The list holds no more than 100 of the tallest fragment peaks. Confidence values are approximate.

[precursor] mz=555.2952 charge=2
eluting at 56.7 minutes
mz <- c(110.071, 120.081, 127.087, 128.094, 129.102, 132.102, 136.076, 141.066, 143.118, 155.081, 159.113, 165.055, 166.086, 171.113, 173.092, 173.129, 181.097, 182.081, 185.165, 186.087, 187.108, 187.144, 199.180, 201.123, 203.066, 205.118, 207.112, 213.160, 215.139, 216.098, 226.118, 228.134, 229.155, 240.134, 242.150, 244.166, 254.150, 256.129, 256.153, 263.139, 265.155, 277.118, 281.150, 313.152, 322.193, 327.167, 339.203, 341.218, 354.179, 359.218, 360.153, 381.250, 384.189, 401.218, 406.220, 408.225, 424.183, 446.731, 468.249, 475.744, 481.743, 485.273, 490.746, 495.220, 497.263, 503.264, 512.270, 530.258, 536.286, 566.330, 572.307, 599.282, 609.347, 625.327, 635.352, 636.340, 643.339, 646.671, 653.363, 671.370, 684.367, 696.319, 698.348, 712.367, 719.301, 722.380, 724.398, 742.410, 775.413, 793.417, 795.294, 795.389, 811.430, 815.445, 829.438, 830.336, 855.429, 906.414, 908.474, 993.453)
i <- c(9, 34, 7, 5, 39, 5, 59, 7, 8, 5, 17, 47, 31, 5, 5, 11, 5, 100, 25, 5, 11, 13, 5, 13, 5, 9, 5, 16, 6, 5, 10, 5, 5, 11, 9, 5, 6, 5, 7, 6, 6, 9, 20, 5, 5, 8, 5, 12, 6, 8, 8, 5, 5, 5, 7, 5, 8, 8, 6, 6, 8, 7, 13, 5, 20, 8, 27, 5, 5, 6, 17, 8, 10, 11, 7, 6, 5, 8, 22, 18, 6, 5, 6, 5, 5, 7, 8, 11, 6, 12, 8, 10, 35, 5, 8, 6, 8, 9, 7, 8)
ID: VLQGSSVASVY [99%]
Elemental formula: C49H80N12O17
Calculated monoisotopic mass: 1108.5764 Da
Mass error: -0.5 ppm
Bond coverage: 8 of 10
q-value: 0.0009
Precursor neutral mass: 1108.576 Da
What each peak is:
* 136.076 = imm(Y)
* 182.081 = y(1)
* 185.165 = a(2)
* 213.160 = b(2)
* 263.139 = y(2)-H2O
* 281.150 = y(2)
* 341.218 = b(3)
* 360.153 = QGSS internal
* 468.249 = b(5)-NH3
* 485.273 = b(5)
* 572.307 = b(6)
* 625.327 = y(6)
* 653.363 = b(7)-H2O
* 671.370 = b(7)
* 724.398 = b(8)-H2O
* 742.410 = b(8)
* 811.430 = b(9)-H2O
* 829.438 = b(9)

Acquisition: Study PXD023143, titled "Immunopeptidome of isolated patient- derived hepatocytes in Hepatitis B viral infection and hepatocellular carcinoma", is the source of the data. The sample material stems from Homo sapiens. Experimental condition: extract: HLA-I bound peptides (immunoprecipitation). No protease digestion was performed before the peptides were measured. Instrument used: Orbitrap Fusion Lumos. Fragmentation used: HCD.